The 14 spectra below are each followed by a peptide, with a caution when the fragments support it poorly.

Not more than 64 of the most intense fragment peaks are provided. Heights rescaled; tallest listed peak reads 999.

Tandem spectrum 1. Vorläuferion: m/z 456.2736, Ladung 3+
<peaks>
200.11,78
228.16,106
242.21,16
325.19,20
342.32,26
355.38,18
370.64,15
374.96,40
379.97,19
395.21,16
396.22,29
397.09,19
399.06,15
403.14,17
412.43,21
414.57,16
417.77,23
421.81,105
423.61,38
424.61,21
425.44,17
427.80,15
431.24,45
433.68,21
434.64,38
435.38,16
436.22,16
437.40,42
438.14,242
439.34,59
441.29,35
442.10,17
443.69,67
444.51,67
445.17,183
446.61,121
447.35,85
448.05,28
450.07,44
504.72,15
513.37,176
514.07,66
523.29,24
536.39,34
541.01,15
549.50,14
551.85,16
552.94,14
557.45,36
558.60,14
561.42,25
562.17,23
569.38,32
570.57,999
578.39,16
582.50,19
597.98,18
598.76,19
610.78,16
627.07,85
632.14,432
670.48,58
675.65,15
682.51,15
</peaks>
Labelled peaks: none made
Peptide call: no confident match

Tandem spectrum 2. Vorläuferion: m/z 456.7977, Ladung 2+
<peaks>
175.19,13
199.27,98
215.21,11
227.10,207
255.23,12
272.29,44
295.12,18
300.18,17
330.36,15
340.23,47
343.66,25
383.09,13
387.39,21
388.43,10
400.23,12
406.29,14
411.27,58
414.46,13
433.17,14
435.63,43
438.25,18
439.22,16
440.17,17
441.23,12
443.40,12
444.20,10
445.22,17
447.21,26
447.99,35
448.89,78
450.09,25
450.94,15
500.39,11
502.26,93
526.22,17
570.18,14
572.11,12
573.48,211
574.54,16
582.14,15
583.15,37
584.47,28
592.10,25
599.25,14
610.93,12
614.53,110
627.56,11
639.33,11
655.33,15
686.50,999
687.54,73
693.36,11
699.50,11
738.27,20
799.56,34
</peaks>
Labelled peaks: none made
Peptide call: not identified

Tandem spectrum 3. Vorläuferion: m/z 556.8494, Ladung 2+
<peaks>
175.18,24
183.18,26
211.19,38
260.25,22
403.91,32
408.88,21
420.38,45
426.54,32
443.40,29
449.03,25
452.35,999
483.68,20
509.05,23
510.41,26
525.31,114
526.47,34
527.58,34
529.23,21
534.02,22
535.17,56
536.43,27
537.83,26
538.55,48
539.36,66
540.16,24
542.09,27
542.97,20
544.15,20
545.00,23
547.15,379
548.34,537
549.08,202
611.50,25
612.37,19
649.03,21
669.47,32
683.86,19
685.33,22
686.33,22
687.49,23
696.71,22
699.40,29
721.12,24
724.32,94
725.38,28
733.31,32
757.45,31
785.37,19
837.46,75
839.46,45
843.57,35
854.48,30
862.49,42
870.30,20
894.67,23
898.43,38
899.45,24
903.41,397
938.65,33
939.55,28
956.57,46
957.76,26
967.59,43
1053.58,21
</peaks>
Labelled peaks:
* 175.18 = y1 +R
* 843.57 = y7
* 956.57 = y8 +L
* 611.50 = b5
* 724.32 = b6 +I
* 837.46 = b7 +I
* 725.38 = b6 isotope
* 957.76 = y8 isotope
Peptide call: RLNLNIITR [65%]

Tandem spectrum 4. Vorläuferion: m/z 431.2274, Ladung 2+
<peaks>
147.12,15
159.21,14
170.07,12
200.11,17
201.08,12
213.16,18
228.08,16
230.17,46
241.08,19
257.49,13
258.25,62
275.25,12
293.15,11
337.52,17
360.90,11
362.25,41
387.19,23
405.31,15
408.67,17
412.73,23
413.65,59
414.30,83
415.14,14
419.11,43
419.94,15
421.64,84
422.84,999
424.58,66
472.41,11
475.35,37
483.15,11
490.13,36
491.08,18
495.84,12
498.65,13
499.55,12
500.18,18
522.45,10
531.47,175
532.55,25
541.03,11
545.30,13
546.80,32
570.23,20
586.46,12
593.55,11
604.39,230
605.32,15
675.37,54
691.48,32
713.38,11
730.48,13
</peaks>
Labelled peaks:
* 362.25 = y3 +SQK
* 475.35 = y4 +L
* 604.39 = y5 +E
* 675.37 = y6 +A
* 387.19 = b3 +WAE
* 230.17 = a2
* 605.32 = y5 isotope
Peptide call: WAELSQK [95%]

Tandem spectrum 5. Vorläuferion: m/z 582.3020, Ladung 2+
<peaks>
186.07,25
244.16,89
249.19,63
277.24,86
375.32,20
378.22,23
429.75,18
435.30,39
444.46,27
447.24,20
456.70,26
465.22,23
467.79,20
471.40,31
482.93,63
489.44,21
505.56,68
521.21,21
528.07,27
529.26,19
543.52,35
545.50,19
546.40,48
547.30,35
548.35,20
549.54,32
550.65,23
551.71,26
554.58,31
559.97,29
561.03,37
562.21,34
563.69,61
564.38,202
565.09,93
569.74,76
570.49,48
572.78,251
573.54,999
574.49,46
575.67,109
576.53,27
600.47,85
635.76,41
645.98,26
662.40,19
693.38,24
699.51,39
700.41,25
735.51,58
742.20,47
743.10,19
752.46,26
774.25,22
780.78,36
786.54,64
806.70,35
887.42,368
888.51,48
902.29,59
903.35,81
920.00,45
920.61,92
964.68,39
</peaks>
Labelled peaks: none made
Peptide call: no peptide assigned

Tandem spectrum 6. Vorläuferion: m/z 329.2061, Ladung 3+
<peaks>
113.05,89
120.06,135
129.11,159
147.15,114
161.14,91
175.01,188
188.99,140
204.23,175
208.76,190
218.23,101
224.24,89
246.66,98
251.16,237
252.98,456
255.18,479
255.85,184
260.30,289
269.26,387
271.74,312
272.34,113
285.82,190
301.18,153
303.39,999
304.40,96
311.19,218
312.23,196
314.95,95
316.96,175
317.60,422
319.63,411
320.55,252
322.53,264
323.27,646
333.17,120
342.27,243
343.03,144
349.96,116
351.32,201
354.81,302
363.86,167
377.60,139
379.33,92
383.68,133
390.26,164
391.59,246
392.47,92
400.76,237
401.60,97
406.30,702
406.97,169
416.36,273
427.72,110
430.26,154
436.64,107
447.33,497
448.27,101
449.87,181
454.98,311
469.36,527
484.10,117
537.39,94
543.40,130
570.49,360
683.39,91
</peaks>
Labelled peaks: none made
Peptide call: no reliable match

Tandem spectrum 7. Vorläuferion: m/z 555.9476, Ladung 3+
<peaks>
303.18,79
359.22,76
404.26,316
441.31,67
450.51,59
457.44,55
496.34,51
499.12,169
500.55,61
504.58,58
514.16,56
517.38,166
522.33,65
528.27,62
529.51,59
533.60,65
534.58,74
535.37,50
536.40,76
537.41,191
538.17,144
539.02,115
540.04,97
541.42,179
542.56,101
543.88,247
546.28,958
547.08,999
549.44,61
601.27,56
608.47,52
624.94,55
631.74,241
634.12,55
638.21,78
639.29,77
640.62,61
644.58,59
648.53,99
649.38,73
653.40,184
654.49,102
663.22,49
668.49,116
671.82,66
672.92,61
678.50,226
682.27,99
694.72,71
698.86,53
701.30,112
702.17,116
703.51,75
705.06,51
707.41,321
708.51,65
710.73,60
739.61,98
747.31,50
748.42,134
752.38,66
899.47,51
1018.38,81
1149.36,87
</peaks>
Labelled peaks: none made
Peptide call: no confident match

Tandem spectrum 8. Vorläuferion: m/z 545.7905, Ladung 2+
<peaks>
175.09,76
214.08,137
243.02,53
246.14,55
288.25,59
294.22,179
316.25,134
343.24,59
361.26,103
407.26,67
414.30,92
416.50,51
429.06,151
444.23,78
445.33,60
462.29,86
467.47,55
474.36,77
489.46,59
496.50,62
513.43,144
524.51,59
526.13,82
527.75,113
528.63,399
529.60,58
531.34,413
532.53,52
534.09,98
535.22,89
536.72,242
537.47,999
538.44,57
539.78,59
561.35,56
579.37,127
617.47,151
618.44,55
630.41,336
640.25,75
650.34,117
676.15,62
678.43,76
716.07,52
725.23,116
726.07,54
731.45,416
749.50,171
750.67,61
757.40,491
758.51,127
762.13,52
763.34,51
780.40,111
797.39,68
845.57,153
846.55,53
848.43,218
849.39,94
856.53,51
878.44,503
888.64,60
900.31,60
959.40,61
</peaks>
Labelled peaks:
* 294.22 = y2 +FK
* 407.26 = y3 +I
* 617.47 = y5 +PL
* 731.45 = y6 +N
* 845.57 = y7 +N
* 246.14 = b2 +MN
* 474.36 = b4 +NN
* 797.39 = b7 +PLI
* 343.24 = b3-17
* 780.40 = b7-17
* 536.72 = precursor-18^2+
* 618.44 = y5 isotope
* 846.55 = y7 isotope
Peptide call: MNNNPLIFK [85%]

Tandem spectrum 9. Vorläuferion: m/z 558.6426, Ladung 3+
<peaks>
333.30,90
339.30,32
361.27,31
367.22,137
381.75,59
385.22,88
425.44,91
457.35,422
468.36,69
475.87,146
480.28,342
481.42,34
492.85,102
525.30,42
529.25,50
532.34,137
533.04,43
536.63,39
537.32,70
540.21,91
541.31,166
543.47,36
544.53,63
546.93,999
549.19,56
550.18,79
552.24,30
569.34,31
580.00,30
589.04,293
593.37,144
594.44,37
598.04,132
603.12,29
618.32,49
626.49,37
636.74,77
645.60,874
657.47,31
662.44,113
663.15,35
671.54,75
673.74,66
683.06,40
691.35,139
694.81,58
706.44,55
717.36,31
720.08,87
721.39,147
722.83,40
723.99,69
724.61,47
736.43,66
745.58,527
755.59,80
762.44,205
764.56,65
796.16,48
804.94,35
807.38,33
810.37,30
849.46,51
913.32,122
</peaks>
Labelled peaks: none made
Peptide call: not identified

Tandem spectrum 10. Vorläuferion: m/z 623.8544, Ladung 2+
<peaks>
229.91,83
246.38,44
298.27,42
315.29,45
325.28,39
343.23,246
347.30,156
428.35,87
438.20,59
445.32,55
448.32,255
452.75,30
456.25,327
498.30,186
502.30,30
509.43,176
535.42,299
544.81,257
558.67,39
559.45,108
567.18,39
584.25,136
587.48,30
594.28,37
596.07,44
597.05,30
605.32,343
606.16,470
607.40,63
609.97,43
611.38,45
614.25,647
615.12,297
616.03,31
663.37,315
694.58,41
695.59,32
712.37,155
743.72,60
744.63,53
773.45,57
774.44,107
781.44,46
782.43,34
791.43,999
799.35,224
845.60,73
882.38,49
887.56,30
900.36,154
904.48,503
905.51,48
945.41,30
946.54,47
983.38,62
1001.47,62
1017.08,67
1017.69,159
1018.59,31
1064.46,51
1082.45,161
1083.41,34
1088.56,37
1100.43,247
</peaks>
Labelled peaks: none made
Peptide call: no peptide assigned

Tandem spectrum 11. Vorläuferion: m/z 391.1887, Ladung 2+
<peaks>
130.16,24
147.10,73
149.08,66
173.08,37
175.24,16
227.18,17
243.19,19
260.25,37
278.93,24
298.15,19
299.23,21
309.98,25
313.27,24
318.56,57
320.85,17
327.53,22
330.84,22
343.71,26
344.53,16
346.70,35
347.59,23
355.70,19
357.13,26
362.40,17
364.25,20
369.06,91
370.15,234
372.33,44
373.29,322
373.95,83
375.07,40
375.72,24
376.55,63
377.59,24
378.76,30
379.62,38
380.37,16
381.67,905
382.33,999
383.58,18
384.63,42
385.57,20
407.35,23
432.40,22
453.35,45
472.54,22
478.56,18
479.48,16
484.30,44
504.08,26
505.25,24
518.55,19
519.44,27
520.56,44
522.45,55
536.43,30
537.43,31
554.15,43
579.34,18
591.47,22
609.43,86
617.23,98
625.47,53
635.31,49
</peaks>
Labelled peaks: none made
Peptide call: no reliable match

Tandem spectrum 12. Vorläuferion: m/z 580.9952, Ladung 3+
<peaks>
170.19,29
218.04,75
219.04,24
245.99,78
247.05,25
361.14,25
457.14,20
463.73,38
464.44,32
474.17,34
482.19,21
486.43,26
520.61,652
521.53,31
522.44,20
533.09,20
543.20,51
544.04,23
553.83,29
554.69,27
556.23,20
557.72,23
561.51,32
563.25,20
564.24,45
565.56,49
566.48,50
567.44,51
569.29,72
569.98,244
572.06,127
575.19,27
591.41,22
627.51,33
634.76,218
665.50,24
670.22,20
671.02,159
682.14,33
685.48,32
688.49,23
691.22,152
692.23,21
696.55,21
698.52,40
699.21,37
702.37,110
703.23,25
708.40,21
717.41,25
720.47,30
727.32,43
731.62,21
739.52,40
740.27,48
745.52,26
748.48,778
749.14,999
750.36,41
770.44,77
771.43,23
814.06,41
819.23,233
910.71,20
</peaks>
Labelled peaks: none made
Peptide call: no confident match

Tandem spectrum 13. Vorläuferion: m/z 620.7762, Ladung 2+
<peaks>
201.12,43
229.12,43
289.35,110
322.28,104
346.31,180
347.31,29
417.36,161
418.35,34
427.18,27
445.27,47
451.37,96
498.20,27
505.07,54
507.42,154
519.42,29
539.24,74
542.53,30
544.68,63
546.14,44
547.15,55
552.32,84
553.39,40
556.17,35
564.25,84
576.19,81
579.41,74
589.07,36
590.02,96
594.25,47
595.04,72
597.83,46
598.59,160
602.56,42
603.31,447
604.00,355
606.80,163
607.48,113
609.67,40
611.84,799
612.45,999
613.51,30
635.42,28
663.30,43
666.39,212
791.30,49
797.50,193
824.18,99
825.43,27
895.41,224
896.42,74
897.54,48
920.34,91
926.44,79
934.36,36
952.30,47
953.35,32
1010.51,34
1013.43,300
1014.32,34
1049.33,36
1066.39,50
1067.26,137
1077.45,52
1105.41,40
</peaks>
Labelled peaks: none made
Peptide call: none found

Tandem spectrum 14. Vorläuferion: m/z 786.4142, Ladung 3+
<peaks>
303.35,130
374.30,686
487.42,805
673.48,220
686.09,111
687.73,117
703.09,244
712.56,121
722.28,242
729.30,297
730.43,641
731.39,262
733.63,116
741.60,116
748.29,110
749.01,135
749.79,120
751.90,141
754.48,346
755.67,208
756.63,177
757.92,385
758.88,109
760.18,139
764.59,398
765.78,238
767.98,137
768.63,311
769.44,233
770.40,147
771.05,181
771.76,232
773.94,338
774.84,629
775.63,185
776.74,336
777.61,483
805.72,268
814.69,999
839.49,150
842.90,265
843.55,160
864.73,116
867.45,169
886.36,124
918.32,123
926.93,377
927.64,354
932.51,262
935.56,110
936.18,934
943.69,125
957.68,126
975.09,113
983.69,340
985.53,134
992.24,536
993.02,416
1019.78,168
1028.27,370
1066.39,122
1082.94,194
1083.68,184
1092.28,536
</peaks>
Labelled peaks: none made
Peptide call: no confident match

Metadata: Organisms in this study: Bathymodiolus thermophilus and Bathymodiolus azoricus. The digest was prepared with trypsin. Fragment tolerance: 0.5 m/z.